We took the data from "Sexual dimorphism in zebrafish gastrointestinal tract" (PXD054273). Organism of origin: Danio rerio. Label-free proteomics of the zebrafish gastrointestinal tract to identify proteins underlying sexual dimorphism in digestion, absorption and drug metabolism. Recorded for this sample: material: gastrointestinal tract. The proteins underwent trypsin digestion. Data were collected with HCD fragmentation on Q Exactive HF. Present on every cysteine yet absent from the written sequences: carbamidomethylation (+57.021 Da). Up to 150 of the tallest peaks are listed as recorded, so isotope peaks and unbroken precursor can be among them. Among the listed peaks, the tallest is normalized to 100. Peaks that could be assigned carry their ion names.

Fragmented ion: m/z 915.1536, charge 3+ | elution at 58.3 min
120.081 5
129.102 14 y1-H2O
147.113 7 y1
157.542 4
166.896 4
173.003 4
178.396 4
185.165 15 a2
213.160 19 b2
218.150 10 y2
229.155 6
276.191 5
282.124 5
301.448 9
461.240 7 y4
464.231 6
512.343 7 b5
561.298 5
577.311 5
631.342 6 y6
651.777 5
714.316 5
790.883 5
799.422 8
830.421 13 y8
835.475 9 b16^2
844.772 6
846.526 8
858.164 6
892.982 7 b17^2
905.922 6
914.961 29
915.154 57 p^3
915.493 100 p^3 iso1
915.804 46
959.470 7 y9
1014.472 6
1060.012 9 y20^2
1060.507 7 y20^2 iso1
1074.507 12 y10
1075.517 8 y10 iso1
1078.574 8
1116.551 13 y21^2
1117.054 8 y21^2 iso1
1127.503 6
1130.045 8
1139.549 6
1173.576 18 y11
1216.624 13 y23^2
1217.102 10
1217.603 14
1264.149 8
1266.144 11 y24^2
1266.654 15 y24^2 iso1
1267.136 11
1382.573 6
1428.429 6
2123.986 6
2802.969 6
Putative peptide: VLVSLLTAGRDESTKVDEAQAVQDAK
Reliability: 0.90
Modifications: none
Elemental formula: C116H199N33O43
Theoretical neutral mass: 2742.4400 Da
Precursor mass error: -0.4 ppm
Bonds covered: 12 of 25
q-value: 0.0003
Precursor neutral mass: 2742.439 Da